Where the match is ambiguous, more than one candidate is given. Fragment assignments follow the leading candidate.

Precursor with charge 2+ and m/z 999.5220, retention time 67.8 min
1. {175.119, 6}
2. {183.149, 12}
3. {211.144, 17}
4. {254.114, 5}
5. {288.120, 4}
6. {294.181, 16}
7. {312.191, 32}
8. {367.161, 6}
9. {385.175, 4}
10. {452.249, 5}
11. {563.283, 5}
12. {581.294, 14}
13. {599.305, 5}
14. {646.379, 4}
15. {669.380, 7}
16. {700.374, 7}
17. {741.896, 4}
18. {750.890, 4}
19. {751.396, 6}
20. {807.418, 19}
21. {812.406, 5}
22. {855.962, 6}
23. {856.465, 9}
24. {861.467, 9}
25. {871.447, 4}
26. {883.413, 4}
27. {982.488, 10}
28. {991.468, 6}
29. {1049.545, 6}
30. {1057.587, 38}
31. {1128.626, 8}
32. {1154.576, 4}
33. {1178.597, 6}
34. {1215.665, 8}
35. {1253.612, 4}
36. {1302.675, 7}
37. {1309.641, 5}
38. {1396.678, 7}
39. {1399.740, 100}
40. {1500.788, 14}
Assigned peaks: internal-PL-CO = 183.149, internal-PL = 211.144, b3 = 288.120, internal-PLT-H2O = 294.181, internal-PLT = 312.191, b4-H2O = 367.161, b4 = 385.175, b6-H2O = 581.294, b6 = 599.305, y6 = 646.379, y14++ = 700.374, y15-H2O++ = 741.896, y15++ = 750.890, y15++ iso1 = 751.396, y17++ = 855.962, y17++ iso1 = 856.465, y8 = 861.467, y10 = 1057.587, y11 = 1128.626, y12 = 1215.665, y13 = 1302.675, y14 = 1399.740, y15 = 1500.788
Peptide candidates: {"ESAPLTPSSAPVSQESLAVK": "confident"}
Modifications: none
Elemental formula: C86H144N22O32
Mass error: -1.1 ppm
Bond coverage: 10 of 19
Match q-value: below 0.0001
Source protein: DmX-like protein 1 (DMXL1, Q9Y485)
Protein positions: 2402-2421
Neutral mass: 1997.029 Da

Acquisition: Organism: Homo sapiens. Sample details: material: retinal pigment epithelium, organelle-enriched fraction; clinical group: no AMD (Minnesota Grading System stage 1). The proteins were cleaved with trypsin. The peptides were measured on Orbitrap Fusion Lumos.